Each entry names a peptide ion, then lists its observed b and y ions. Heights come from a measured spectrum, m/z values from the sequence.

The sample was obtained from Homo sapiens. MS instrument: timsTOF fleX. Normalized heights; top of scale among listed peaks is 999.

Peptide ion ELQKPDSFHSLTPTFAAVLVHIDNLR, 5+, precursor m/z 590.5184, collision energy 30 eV
288.203:127 = y2
371.193:259 = b3
384.212:276 = y6^2+
433.746:460 = y7^2+
490.288:447 = y8^2+
499.287:250 = b4
517.273:123 = y4
539.822:237 = y9^2+
575.341:464 = y10^2+
585.283:272 = b10^2+
610.859:999 = y11^2+
630.357:289 = y5
641.825:259 = b11^2+
684.393:311 = y12^2+
692.349:311 = b12^2+
734.917:386 = y13^2+
767.416:386 = y6
791.399:333 = b14^2+
864.933:254 = b15^2+
866.484:105 = y7
935.970:245 = b17^2+
979.568:193 = y8
1078.637:206 = y9
1220.711:123 = y11
1282.643:88 = b11
1383.690:83 = b12

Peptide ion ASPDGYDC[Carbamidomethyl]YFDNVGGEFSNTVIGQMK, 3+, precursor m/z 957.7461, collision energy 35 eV
278.153:252 = y2
371.156:97 = b4
406.212:171 = y3
445.742:585 = y8^2+
463.233:763 = y4
489.258:382 = y9^2+
562.792:999 = y10^2+
576.317:366 = y5
591.241:918 = b6
655.824:617 = y12^2+
675.386:487 = y6
684.335:601 = y13^2+
706.268:520 = b7
733.869:292 = y14^2+
776.433:244 = y7
790.891:333 = y15^2+
848.404:447 = y16^2+
866.299:179 = b8
890.476:495 = y8
921.938:382 = y17^2+
977.508:520 = y9
1003.470:853 = y18^2+
1029.362:366 = b9
1083.485:569 = y19^2+
1124.577:382 = y10
1140.999:552 = y20^2+
1176.430:179 = b10
1222.530:325 = y21^2+
1253.620:252 = y11
1291.457:81 = b11
1310.641:487 = y12
1367.662:244 = y13
1405.500:406 = b12
1504.568:73 = b13

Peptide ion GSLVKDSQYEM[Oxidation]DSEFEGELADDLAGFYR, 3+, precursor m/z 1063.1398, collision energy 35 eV
338.182:139 = y2
514.246:883 = y9^2+
542.272:476 = y4
613.309:105 = y5
685.301:779 = b12^2+
841.420:593 = y7
866.872:441 = b15^2+
931.393:593 = b16^2+
956.447:790 = y8
978.489:999 = b9
1024.426:116 = b18^2+
1027.484:465 = y9
1040.944:906 = y18^2+
1080.968:105 = b19^2+
1107.532:337 = b10
1140.568:128 = y10
1288.055:395 = b23^2+
1323.574:569 = b24^2+
1352.056:418 = y23^2+
1352.084:314 = b25^2+

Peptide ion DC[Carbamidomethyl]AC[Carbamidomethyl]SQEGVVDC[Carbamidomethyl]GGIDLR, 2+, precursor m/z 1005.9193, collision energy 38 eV
630.357:209 = y6
790.388:976 = y7
851.266:976 = b7
905.415:651 = y8
1004.483:256 = y9
1007.356:837 = b9
1106.424:232 = b10
1160.573:999 = y11

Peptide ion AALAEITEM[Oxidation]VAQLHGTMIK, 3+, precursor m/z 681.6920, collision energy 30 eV
256.166:780 = b3
343.686:123 = y6^2+
456.245:329 = b5
622.828:588 = y11^2+
737.873:958 = y13^2+
794.415:985 = y14^2+
799.420:698 = b8
858.937:999 = y15^2+
894.455:890 = y16^2+
946.455:848 = b9
1045.523:588 = b10

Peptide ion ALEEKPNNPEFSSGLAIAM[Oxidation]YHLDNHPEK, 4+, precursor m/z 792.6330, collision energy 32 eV
187.108:562 = y3^2+
314.171:417 = b3
443.214:495 = b4
448.727:669 = b8^2+
497.254:708 = b9^2+
561.775:776 = b10^2+
571.309:87 = b5
624.310:145 = y5
635.309:882 = b11^2+
678.825:737 = b12^2+
685.812:727 = y11^2+
739.337:330 = y6
742.354:999 = y12^2+
750.852:572 = b14^2+
777.872:941 = y13^2+
782.404:718 = b7
807.394:689 = b15^2+
834.414:504 = y14^2+
852.421:504 = y7
862.925:310 = y15^2+
896.447:737 = b8
906.441:795 = y16^2+
949.957:689 = y17^2+
989.480:727 = y8
1023.491:184 = y18^2+
1088.012:747 = y19^2+
1122.543:475 = b10
1136.539:107 = y20^2+

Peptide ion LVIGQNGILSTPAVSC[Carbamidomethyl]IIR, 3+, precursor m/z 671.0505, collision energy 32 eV
401.287:116 = y3
458.258:451 = y8^2+
508.781:289 = y9^2+
511.324:76 = b5
561.318:156 = y4
608.840:166 = y11^2+
625.367:37 = b6
648.350:176 = y5
682.388:252 = b7
747.418:279 = y6
795.472:378 = b8
818.455:332 = y7
899.996:176 = y17^2+
908.556:80 = b9
915.508:999 = y8
949.530:90 = y18^2+
995.588:123 = b10
1016.556:76 = y9
1096.636:83 = b11
1103.588:179 = y10
1216.672:183 = y11

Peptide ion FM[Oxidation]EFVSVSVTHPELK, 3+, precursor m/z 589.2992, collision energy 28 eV
486.292:655 = y4
571.222:753 = b4
598.338:999 = y11^2+
623.351:442 = y5
671.872:868 = y12^2+
724.399:442 = y6
753.850:901 = b13^2+
757.323:720 = b6
910.499:917 = y8
1009.568:147 = y9
1096.600:475 = y10

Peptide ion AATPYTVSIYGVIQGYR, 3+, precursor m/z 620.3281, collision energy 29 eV
318.677:698 = y5^2+
338.182:94 = y2
395.204:792 = y3
478.253:801 = y8^2+
523.262:744 = y4
605.293:386 = b6
636.346:452 = y5
704.361:132 = b7
735.415:613 = y6
791.393:528 = b8
792.436:999 = y7
808.428:368 = y14^2+
858.951:594 = y15^2+
904.477:424 = b9
955.500:198 = y8
1068.584:283 = y9
1124.562:386 = b11
1155.616:170 = y10